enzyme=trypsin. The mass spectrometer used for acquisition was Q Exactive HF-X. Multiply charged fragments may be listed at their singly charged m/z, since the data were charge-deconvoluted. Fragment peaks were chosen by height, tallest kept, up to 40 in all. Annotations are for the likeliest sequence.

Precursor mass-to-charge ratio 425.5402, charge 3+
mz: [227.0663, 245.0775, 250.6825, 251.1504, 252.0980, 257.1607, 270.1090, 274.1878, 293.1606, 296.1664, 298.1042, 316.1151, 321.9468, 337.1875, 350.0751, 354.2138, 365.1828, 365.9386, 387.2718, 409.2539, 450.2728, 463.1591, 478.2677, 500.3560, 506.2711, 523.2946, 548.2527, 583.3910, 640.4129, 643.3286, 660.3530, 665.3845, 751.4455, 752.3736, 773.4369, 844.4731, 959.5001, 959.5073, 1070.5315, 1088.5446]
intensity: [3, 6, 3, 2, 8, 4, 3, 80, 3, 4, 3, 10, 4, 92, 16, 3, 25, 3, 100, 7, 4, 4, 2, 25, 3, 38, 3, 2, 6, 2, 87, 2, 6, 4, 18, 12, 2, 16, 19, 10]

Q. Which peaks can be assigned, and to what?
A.
ion	m/z
y2	296.1664
y3	409.2539
y4	523.2946
y5	660.3530
y6	773.4369
y7	844.4731
y8	959.5001
y9	1088.5446
b3	316.1151
y4-NH3	506.2711
y5-NH3	643.3286
y9-H2O	1070.5315
b3-H2O	298.1042

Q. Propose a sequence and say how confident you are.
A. DAEDALHNLDR[Label:13C(6)]
Probability: 99%
Alternatives: none